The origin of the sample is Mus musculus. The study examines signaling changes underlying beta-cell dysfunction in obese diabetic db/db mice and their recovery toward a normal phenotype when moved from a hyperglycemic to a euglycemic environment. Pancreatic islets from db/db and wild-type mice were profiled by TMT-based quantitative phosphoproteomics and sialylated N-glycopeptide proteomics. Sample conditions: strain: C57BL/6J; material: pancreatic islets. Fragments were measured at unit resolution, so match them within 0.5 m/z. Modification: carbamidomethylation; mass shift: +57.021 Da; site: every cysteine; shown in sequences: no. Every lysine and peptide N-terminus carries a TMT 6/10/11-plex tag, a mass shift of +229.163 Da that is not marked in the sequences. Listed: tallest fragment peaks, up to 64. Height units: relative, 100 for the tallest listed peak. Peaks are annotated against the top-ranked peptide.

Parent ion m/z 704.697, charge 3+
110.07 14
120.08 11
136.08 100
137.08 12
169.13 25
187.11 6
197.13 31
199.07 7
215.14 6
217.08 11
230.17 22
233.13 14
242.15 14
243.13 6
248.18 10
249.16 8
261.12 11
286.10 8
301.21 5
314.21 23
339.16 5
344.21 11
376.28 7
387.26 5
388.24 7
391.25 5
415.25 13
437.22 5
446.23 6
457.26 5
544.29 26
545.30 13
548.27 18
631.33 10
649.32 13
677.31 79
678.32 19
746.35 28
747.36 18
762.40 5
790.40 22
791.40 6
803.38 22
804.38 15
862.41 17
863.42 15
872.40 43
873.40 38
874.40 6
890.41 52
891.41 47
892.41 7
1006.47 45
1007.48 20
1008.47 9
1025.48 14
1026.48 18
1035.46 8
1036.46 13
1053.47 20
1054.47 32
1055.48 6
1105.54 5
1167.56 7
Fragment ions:
y3++ +CWR: 261.12
b5++: 446.23
y2-NH3: 344.21
a3: 649.32
a4: 762.40
y4 or b3: 677.31
y5 or b4: 790.40
imm H: 110.07
imm F: 120.08
imm Y: 136.08
Proposed peptide: HFYLTNCRLRCWR selected as M+1 [50%]; alternatively anything else [50%]